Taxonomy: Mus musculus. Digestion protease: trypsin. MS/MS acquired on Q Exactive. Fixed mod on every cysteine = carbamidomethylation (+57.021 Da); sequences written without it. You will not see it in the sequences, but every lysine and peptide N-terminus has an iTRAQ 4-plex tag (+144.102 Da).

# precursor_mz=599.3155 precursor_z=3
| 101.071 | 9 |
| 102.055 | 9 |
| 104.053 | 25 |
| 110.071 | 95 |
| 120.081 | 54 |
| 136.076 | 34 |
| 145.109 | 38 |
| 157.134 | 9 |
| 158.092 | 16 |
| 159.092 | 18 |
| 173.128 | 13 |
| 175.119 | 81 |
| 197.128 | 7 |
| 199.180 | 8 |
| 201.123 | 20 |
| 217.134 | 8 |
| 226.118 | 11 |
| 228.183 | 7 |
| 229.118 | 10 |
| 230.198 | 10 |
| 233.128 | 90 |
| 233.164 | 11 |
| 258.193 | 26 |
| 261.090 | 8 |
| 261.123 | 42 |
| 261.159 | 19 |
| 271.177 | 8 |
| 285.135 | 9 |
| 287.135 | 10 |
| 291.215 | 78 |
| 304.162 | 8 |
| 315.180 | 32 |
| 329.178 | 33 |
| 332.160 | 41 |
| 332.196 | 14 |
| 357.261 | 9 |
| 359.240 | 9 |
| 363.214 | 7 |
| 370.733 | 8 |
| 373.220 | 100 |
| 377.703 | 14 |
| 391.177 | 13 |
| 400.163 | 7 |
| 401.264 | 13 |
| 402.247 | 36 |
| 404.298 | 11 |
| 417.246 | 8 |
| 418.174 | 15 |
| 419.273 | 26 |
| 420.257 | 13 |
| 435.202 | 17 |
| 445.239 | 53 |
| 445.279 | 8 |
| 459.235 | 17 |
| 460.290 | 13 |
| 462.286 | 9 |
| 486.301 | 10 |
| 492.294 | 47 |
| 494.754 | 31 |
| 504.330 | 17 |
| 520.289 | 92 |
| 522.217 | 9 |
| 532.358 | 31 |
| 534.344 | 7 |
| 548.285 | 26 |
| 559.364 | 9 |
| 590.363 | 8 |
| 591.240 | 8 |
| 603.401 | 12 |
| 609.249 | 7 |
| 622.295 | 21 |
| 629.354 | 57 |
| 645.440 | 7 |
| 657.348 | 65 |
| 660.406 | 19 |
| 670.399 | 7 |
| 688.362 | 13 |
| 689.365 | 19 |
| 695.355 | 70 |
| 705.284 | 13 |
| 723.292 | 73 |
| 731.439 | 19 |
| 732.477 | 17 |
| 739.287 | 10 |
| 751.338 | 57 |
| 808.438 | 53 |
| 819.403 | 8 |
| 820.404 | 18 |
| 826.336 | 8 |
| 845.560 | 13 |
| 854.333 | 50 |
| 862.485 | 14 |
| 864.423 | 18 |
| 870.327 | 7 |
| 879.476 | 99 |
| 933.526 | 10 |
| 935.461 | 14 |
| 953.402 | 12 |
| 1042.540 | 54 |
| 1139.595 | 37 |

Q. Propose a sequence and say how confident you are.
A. LDFHPYAIFLMER - 0.99

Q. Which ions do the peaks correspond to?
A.
* 102.055 = imm(E)
* 104.053 = imm(M)
* 110.071 = imm(H)
* 120.081 = imm(F)
* 136.076 = imm(Y)
* 145.109 = intact tag
* 158.092 = y1-NH3
* 175.119 = y1
* 230.198 = a1
* 233.128 = int. PY-CO
* 233.164 = int. IF-CO
* 258.193 = b1
* 261.090 = int. ME
* 261.123 = int. PY
* 261.159 = int. IF
* 285.135 = int. FH
* 287.135 = y2-NH3
* 304.162 = y2
* 329.178 = b4++
* 332.160 = int. PYA
* 332.196 = int. AIF
* 373.220 = b2
* 377.703 = b5++
* 400.163 = int. DFH
* 418.174 = y3-NH3
* 435.202 = y3
* 445.279 = int. AIFL
* 459.235 = b6++
* 492.294 = a3
* 494.754 = b7++
* 520.289 = b3
* 548.285 = y4
* 629.354 = a4
* 657.348 = b4
* 695.355 = y5
* 808.438 = y6
* 879.476 = y7
* 1042.540 = y8
* 1139.595 = y9

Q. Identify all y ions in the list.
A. y1, y2, y3, y4, y5, y6, y7, y8 and y9.

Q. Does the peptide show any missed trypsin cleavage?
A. There are none.

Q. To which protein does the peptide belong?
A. Prostacyclin synthase (Ptgis, O35074), residues 95 to 107.

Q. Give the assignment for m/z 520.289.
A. m/z 520.289 is identified as b3, representing the first 3 residues (LDF), charge 1+.